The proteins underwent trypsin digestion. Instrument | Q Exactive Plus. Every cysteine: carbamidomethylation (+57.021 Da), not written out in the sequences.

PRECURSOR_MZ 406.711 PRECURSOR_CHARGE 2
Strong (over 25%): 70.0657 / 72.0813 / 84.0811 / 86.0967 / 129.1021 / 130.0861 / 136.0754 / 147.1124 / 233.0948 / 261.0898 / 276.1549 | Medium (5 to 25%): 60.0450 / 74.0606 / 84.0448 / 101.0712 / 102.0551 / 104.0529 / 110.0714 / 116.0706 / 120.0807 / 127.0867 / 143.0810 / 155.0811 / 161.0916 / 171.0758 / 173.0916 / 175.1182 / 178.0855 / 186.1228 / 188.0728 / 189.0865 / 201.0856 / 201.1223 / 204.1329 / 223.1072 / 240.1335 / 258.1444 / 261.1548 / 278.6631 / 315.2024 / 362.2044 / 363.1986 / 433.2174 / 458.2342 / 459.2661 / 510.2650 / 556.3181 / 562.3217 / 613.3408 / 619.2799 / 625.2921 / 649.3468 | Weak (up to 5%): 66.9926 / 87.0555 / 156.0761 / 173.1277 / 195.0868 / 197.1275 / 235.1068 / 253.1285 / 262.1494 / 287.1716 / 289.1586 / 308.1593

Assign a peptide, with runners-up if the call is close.
YSSLTGGK
Confidence: firm

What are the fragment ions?
147.1124 y_1; 136.0754 imm. Y; 129.1021 y_1-H2O; 84.0811 imm. K-NH3; 130.0861 y_1-NH3; 86.0967 imm. L/I; 233.0948 b_2-H2O; 173.0916 y_4-NH3^2+; 223.1072 a_2; 649.3468 y_7; 60.0450 imm. S; 362.2044 y_4; 261.1548 y_3; 562.3217 y_6; 74.0606 imm. T; 204.1329 y_2; 186.1228 y_2-H2O

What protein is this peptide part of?
Pleckstrin homology-like domain family B member 2 (Phldb2, Q8K1N2), residues 807 to 814.